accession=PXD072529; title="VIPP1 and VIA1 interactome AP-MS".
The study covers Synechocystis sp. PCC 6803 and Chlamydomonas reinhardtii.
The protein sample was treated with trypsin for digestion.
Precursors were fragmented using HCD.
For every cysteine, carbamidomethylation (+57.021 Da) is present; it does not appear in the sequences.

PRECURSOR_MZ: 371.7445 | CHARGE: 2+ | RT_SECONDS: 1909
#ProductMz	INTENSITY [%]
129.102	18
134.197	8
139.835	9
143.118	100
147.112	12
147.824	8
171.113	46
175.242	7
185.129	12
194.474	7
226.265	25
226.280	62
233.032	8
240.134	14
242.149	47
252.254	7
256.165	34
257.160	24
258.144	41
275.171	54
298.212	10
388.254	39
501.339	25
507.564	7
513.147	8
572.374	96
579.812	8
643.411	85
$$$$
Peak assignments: 147.11: y1 +K | 275.17: y2 +Q | 388.25: y3 +L | 501.34: y4 +I | 572.37: y5 +A | 171.11: b2 +AV | 242.15: b3 +A | 129.10: y1-H2O | 257.16: y2-H2O | 258.14: y2-NH3 | 143.12: a2 | 185.13: int AI | 298.21: int AIL
Candidates, best first: {"AVAILQK": 0.98}
Modified residues: none; Elemental formula: C34H63N9O9; Monoisotopic mass: 741.4749 Da; Error: -0.6 ppm; Explained intensity: 64%; Bonds covered: 5 of 6; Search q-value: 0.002; Protein match: Protein kinase domain-containing protein (CHLRE_07g341700v5, A0A2K3DKN0); Position in protein: 154-160; Taxon: Chlamydomonas reinhardtii; Residues whose order the peaks leave open: A1-V2